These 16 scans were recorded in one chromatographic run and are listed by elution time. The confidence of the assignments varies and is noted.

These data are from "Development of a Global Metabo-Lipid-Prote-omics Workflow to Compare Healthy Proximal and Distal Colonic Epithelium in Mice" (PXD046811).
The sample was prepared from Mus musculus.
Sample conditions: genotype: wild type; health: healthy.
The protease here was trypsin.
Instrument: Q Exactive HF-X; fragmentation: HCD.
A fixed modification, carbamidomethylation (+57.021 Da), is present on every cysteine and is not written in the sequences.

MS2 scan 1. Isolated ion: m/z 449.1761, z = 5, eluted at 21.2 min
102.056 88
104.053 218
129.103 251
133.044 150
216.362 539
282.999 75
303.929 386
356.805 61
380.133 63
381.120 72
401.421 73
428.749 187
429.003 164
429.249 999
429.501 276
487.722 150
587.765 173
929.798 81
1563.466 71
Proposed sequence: MCKDEDECAEGKHDCTEK [60%]
Fragment assignments: 487.72 -> y(8)^2; 587.77 -> y(10)^2; 129.10 -> y(1)-H2O; 102.06 -> imm E; 104.05 -> imm M; 133.04 -> imm C(cam)

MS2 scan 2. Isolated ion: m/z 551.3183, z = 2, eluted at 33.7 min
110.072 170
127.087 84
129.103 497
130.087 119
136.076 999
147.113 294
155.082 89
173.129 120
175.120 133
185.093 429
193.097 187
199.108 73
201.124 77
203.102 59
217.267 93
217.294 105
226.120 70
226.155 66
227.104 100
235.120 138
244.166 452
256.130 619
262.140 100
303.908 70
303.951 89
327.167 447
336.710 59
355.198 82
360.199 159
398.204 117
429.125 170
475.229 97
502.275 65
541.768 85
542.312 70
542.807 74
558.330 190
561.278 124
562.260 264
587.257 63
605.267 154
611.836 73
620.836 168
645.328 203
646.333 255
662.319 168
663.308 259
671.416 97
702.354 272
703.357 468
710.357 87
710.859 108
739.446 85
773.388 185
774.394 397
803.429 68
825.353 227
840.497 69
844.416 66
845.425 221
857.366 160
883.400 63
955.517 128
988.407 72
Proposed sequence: LSRPATITDK [90%]
Fragment assignments: 147.11 -> y(1); 262.14 -> y(2); 201.12 -> b(2); 739.45 -> b(7); 840.50 -> b(8); 955.52 -> b(9); 129.10 -> y(1)-H2O; 130.09 -> y(1)-NH3; 173.13 -> a(2); 542.31 -> p-H2O^2; 542.81 -> p-NH3^2

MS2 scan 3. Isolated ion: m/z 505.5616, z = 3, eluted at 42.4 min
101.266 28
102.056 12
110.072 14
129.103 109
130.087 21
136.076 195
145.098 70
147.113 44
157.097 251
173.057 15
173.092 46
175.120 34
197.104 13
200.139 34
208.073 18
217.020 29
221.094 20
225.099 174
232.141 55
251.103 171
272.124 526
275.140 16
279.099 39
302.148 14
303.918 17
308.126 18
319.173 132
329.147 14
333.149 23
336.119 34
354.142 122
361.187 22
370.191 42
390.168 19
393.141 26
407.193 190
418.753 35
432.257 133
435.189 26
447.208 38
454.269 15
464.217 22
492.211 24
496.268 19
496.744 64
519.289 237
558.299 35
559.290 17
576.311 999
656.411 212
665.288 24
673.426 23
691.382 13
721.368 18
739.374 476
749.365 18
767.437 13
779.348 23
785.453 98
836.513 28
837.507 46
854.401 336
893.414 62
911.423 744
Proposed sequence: RYICGEAPDYDR [90%]
Fragment assignments: 175.12 -> y(1); 665.29 -> y(5); 333.15 -> y(5)^2; 779.35 -> b(6); 102.06 -> imm E; 136.08 -> imm Y
Likely co-fragmented peptide: VGDYGSLSGR, 2+, precursor 505.75. Ions: 157.10 -> b(2); 232.14 -> y(2); 272.12 -> b(3); 319.17 -> y(3); 432.26 -> y(4); 435.19 -> b(4); 492.21 -> b(5); 519.29 -> y(5); 576.31 -> y(6); 739.37 -> y(7); 854.40 -> y(8); 911.42 -> y(9)

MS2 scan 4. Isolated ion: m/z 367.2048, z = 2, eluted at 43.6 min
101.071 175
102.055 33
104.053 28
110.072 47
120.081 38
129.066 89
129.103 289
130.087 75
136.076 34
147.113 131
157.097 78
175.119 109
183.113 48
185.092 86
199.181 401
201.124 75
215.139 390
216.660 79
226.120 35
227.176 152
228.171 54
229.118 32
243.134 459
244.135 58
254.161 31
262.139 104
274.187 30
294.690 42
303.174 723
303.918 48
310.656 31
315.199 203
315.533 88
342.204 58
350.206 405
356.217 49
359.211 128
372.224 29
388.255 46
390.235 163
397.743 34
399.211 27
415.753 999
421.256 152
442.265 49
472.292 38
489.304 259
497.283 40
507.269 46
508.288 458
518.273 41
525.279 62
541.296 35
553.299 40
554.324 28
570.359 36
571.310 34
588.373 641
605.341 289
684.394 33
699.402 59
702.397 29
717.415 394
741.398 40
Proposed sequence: GAPSFVR [98%]
Fragment assignments: 175.12 -> y(1); 274.19 -> y(2); 421.26 -> y(3); 508.29 -> y(4); 605.34 -> y(5); 303.17 -> y(5)^2; 129.07 -> b(2); 226.12 -> b(3); 101.07 -> a(2); 120.08 -> imm F

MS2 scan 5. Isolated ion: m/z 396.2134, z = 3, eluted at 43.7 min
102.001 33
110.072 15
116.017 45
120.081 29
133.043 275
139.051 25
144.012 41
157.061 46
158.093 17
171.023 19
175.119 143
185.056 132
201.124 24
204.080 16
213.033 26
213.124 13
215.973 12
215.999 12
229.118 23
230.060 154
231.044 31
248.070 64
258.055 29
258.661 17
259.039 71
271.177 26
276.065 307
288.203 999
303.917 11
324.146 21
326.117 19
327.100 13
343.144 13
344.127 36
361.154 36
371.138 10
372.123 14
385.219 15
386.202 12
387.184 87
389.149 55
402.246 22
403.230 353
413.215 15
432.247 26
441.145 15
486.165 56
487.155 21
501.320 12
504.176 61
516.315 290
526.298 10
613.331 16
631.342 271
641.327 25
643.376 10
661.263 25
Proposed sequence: WHPGAHVGLGR [65%]
Fragment assignments: 175.12 -> y(1); 402.25 -> y(4); 501.32 -> y(5); 432.25 -> y(9)^2; 324.15 -> b(2); 158.09 -> y(1)-NH3; 385.22 -> y(4)-NH3; 110.07 -> imm H

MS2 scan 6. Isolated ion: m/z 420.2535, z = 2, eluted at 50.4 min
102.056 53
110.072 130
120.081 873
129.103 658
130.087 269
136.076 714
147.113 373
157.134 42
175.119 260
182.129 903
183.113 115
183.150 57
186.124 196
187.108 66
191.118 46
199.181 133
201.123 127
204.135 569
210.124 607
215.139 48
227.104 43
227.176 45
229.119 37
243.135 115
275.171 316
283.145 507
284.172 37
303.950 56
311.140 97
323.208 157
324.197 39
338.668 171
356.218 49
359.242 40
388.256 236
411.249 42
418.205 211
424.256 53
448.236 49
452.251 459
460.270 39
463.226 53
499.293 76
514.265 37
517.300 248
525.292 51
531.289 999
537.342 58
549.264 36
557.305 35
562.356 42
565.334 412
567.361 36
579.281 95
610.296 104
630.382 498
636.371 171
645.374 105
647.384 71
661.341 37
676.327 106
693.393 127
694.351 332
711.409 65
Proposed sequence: (-17.03)-QVLQIQK [95%]
Fragment assignments: 147.11 -> y(1); 275.17 -> y(2); 388.26 -> y(3); 452.25 -> b(4); 565.33 -> b(5); 693.39 -> b(6); 129.10 -> y(1)-H2O; 130.09 -> y(1)-NH3; 499.29 -> y(4)-NH3; 183.11 -> a(2); 424.26 -> a(4); 537.34 -> a(5); 411.25 -> p-H2O^2

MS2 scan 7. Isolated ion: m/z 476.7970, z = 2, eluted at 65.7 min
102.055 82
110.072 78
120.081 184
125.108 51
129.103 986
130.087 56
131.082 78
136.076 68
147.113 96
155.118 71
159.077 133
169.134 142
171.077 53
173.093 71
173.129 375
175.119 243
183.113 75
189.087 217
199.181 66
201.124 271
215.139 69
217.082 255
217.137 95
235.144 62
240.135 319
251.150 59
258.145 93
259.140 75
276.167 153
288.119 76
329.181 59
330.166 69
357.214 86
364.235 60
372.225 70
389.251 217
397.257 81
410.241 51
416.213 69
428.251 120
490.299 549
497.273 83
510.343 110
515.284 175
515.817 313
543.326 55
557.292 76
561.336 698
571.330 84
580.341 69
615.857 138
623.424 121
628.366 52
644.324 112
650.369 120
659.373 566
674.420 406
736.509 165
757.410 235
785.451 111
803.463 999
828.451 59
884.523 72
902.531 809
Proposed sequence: SELLLHLK [90%]
Fragment assignments: 147.11 -> y(1); 397.26 -> y(3); 510.34 -> y(4); 623.42 -> y(5); 736.51 -> y(6); 217.08 -> b(2); 330.17 -> b(3); 129.10 -> y(1)-H2O; 130.09 -> y(1)-NH3; 189.09 -> a(2); 102.06 -> imm E; 110.07 -> imm H

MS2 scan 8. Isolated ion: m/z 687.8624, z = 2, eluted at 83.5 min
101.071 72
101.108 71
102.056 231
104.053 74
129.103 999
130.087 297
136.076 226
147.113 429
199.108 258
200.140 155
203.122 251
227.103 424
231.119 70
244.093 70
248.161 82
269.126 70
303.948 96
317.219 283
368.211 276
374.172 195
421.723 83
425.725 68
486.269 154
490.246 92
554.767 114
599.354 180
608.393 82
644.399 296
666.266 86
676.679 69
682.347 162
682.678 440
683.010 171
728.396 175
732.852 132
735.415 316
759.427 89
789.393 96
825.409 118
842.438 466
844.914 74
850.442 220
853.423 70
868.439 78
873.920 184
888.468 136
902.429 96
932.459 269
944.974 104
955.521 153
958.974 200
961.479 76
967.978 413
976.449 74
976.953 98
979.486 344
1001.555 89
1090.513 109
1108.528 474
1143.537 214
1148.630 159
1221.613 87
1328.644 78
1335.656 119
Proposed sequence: PEFLEDPSVLTK [99%]
Fragment assignments: 147.11 -> y(1); 248.16 -> y(2); 644.40 -> y(6); 759.43 -> y(7); 888.47 -> y(8); 1001.56 -> y(9); 1148.63 -> y(10); 227.10 -> b(2); 374.17 -> b(3); 129.10 -> y(1)-H2O; 130.09 -> y(1)-NH3; 199.11 -> a(2); 101.11 -> imm K; 102.06 -> imm E
Likely co-fragmented peptide: KAGTQIENIEEDFRDGLK, 3+, precursor 688.35. Ions: 200.14 -> b(2); 317.22 -> y(3); 486.27 -> b(5); 599.35 -> b(6); 728.40 -> b(7); 735.42 -> y(6); 842.44 -> b(8); 850.44 -> y(7); 955.52 -> b(9); 979.49 -> y(8); 1108.53 -> y(9); 1221.61 -> y(10); 1328.64 -> b(12); 1335.66 -> y(11)

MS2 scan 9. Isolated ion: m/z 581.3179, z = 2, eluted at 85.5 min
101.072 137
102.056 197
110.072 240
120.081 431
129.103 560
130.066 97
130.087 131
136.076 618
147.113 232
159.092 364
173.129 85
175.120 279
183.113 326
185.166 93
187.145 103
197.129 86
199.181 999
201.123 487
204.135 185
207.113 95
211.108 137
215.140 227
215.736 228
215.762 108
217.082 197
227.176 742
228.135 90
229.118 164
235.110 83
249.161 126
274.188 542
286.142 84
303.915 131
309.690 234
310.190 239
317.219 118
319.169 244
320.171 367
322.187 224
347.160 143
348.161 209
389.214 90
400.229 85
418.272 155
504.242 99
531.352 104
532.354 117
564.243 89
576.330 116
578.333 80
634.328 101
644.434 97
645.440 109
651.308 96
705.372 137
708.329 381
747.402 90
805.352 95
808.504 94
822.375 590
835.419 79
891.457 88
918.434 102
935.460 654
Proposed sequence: LLLNGFDDVR [99%]
Fragment assignments: 175.12 -> y(1); 274.19 -> y(2); 389.21 -> y(3); 504.24 -> y(4); 651.31 -> y(5); 708.33 -> y(6); 822.38 -> y(7); 935.46 -> y(8); 227.18 -> b(2); 805.35 -> y(7)-NH3; 918.43 -> y(8)-NH3; 199.18 -> a(2); 120.08 -> imm F
Likely co-fragmented peptide: RKDFVSEAYLITLGK, 3+, precursor 580.66. Ions: 147.11 -> y(1); 204.14 -> y(2); 317.22 -> y(3); 400.23 -> b(3); 531.35 -> y(5); 644.43 -> y(6)

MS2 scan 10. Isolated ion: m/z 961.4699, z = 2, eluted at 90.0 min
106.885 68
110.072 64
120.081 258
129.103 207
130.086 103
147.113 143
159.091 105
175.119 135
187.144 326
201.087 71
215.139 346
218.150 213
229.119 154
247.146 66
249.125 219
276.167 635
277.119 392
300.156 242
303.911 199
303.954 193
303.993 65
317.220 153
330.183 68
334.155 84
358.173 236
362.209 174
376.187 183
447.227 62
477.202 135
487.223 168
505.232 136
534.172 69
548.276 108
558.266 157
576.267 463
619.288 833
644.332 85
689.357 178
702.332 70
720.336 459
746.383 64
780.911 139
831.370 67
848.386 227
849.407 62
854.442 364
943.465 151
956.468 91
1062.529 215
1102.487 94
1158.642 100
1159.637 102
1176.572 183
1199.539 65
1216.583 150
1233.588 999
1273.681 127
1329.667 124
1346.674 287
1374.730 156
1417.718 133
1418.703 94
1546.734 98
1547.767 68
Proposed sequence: EFVEAIGNTLQTPMDTR [99%]
Fragment assignments: 175.12 -> y(1); 276.17 -> y(2); 619.29 -> y(5); 720.34 -> y(6); 848.39 -> y(7); 1062.53 -> y(9); 1176.57 -> y(10); 1233.59 -> y(11); 1346.67 -> y(12); 1417.72 -> y(13); 277.12 -> b(2); 376.19 -> b(3); 505.23 -> b(4); 576.27 -> b(5); 689.36 -> b(6); 702.33 -> y(6)-H2O; 831.37 -> y(7)-NH3; 358.17 -> b(3)-H2O; 487.22 -> b(4)-H2O; 249.13 -> a(2); 548.28 -> a(5); 201.09 -> int. EA; 229.12 -> int. VE; 247.15 -> int. FV; 300.16 -> int. VEA; 447.23 -> int. FVEA; 120.08 -> imm F
Likely co-fragmented peptide: TIFWTDSQLDRIEVAK, 2+, precursor 961.51. Ions: 147.11 -> y(1); 215.14 -> b(2); 218.15 -> y(2); 317.22 -> y(3); 362.21 -> b(3); 1158.64 -> y(10); 1273.68 -> y(11); 1374.73 -> y(12)

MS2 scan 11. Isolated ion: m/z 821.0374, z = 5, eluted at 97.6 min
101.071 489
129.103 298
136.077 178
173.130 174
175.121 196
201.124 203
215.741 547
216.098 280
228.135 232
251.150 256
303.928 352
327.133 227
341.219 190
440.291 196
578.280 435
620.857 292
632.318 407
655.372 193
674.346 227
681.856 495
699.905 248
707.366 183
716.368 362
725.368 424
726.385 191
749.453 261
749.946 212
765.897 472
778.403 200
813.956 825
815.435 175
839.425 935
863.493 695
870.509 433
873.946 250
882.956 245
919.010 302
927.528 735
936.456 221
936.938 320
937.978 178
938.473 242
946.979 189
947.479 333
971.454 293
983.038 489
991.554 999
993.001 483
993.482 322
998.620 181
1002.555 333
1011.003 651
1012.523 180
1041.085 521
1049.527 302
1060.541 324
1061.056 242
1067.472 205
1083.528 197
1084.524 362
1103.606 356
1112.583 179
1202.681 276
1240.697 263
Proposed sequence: LHEEELRDLQVSVESQQVQQVEVEATVKPELTAALR [90%]
Fragment assignments: 175.12 -> y(1); 870.51 -> y(8); 699.91 -> y(13)^2; 813.96 -> y(15)^2; 863.49 -> y(16)^2; 927.53 -> y(17)^2; 991.55 -> y(18)^2; 1041.09 -> y(19)^2; 251.15 -> b(2); 632.32 -> b(10)^2; 681.86 -> b(11)^2; 725.37 -> b(12)^2; 839.43 -> b(14)^2; 882.96 -> b(15)^2; 946.98 -> b(16)^2; 1011.00 -> b(17)^2; 674.35 -> b(17)^3; 1060.54 -> b(18)^2; 707.37 -> b(18)^3; 919.01 -> y(17)-NH3^2; 983.04 -> y(18)-NH3^2; 716.37 -> b(12)-H2O^2; 765.90 -> b(13)-H2O^2; 873.95 -> b(15)-H2O^2; 937.98 -> b(16)-H2O^2; 938.47 -> b(16)-NH3^2; 173.13 -> int. TV-CO; 201.12 -> int. TV; 216.10 -> int. SQ; 228.14 -> int. QV; 341.22 -> int. LQV; 101.07 -> imm Q; 947.48 -> b(16)^2 13C

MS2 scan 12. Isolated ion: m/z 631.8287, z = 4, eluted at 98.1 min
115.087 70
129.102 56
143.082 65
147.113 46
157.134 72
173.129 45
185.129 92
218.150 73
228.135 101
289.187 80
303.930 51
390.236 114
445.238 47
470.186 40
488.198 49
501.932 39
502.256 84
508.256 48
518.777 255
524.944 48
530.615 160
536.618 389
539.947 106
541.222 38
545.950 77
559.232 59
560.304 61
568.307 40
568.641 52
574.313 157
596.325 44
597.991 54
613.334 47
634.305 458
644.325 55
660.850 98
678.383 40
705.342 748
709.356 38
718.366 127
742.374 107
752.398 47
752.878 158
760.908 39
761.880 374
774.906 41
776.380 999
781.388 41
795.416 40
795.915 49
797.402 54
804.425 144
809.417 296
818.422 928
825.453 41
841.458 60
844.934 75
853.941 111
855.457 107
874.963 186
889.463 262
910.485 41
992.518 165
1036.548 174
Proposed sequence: DRVLEELHKAEDSLLAADETAAK [99%]
Fragment assignments: 147.11 -> y(1); 218.15 -> y(2); 289.19 -> y(3); 390.24 -> y(4); 634.31 -> y(6); 705.34 -> y(7); 776.38 -> y(8); 889.46 -> y(9); 445.24 -> y(9)^2; 613.33 -> b(5); 742.37 -> b(6); 855.46 -> b(7); 992.52 -> b(8); 596.33 -> b(10)^2; 660.85 -> b(11)^2; 718.37 -> b(12)^2; 761.88 -> b(13)^2; 508.26 -> b(13)^3; 818.42 -> b(14)^2; 545.95 -> b(14)^3; 874.96 -> b(15)^2; 910.49 -> b(16)^2; 129.10 -> y(1)-H2O; 502.26 -> y(5)-NH3; 709.36 -> b(12)-H2O^2; 752.88 -> b(13)-H2O^2; 809.42 -> b(14)-H2O^2; 115.09 -> int. AA-CO; 143.08 -> int. AA; 157.13 -> int. LA-CO; 185.13 -> int. LA

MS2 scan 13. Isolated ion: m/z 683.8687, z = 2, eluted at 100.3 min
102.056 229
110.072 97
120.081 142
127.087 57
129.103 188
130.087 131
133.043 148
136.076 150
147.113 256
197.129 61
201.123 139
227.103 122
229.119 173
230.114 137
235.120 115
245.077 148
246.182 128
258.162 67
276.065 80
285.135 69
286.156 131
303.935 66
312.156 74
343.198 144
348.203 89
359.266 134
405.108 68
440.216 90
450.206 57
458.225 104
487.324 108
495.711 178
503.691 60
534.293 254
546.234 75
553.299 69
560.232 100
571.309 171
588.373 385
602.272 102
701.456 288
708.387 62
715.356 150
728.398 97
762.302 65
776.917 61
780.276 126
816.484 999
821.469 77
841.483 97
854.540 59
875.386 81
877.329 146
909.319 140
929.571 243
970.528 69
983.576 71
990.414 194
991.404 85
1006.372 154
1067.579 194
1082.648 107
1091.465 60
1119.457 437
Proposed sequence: ADLPEIFIASYK [90%]
Fragment assignments: 147.11 -> y(1); 728.40 -> y(6); 841.48 -> y(7); 1067.58 -> y(9); 534.29 -> y(9)^2; 970.53 -> b(9); 129.10 -> y(1)-H2O; 130.09 -> y(1)-NH3; 102.06 -> imm E; 120.08 -> imm F; 136.08 -> imm Y
Likely co-fragmented peptide: IPHFGYCDEIDLTQLVK, 3+, precursor 683.34. Ions: 246.18 -> y(2); 348.20 -> b(3); 359.27 -> y(3); 487.32 -> y(4); 588.37 -> y(5); 701.46 -> y(6); 715.36 -> b(6); 816.48 -> y(7); 875.39 -> b(7); 929.57 -> y(8); 990.41 -> b(8); 1119.46 -> b(9)

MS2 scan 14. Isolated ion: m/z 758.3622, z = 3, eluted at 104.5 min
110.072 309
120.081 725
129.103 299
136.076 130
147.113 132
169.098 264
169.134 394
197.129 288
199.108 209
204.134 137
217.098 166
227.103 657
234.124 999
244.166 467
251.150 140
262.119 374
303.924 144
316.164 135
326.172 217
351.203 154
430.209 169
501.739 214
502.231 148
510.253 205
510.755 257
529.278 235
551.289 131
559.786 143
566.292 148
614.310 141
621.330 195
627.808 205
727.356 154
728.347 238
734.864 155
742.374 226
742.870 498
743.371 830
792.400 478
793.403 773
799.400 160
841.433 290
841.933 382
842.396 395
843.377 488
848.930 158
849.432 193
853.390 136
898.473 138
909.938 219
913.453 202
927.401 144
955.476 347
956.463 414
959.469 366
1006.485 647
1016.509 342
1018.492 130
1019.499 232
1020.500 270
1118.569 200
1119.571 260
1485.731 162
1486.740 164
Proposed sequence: NFGEEVDDGNLKELFSQFGK [90%]
Fragment assignments: 147.11 -> y(1); 204.13 -> y(2); 351.20 -> y(3); 566.29 -> y(5); 799.40 -> y(14)^2; 848.93 -> y(15)^2; 913.45 -> y(16)^2; 1006.49 -> y(18)^2; 262.12 -> b(2); 129.10 -> y(1)-H2O; 234.12 -> a(2); 120.08 -> imm F; 849.43 -> y(15)^2 13C

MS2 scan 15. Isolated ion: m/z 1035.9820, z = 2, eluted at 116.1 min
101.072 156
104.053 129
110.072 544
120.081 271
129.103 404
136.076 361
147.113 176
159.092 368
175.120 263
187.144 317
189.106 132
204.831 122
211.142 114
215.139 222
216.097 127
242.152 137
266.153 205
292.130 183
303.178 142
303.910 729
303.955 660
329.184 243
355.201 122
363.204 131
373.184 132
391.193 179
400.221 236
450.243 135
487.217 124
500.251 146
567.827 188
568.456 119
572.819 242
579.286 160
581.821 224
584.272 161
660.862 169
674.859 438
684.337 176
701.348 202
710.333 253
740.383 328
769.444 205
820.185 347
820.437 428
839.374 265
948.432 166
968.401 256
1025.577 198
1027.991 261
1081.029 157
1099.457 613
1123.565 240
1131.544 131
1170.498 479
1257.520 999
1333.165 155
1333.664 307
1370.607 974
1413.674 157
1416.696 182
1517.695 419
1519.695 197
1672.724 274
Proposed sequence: TLNASDVLSAMEEMEFQR [99%]
Fragment assignments: 175.12 -> y(1); 303.18 -> y(2); 450.24 -> y(3); 579.29 -> y(4); 710.33 -> y(5); 839.37 -> y(6); 968.40 -> y(7); 1099.46 -> y(8); 1170.50 -> y(9); 1257.52 -> y(10); 1370.61 -> y(11); 215.14 -> b(2); 329.18 -> b(3); 400.22 -> b(4); 701.35 -> b(7); 584.27 -> b(6)-H2O; 187.14 -> a(2); 101.07 -> imm Q; 104.05 -> imm M; 120.08 -> imm F

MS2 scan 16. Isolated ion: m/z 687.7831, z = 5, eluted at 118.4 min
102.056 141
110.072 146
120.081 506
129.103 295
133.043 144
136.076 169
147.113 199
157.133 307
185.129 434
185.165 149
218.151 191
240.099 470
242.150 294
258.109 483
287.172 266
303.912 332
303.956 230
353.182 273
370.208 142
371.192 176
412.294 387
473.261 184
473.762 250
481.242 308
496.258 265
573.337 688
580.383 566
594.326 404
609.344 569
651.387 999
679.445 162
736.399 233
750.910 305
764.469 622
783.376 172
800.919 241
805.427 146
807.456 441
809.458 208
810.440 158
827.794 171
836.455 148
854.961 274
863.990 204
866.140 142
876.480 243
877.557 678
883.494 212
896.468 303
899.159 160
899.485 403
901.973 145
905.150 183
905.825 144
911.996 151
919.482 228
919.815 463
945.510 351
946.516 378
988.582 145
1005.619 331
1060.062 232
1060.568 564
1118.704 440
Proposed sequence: KAVLPAVCFNRPFLIVIYHTSAQSILFMAK [90%]
Fragment assignments: 147.11 -> y(1); 218.15 -> y(2); 496.26 -> y(4); 609.34 -> y(5); 809.46 -> y(7); 805.43 -> y(14)^2; 854.96 -> y(15)^2; 866.14 -> y(22)^3; 919.48 -> y(23)^3; 412.29 -> b(4); 580.38 -> b(6); 679.45 -> b(7); 750.91 -> b(13)^2; 807.46 -> b(14)^2; 863.99 -> b(15)^2; 905.15 -> b(24)^3; 129.10 -> y(1)-H2O; 110.07 -> imm H; 120.08 -> imm F; 133.04 -> imm C(cam); 136.08 -> imm Y; 919.82 -> y(23)^3 13C
Likely co-fragmented peptide: EQLQLLPLFFK, 2+, precursor 688.41. Ions: 258.11 -> b(2); 371.19 -> b(3); 651.39 -> y(5); 764.47 -> y(6); 877.56 -> y(7); 1005.62 -> y(8); 1118.70 -> y(9)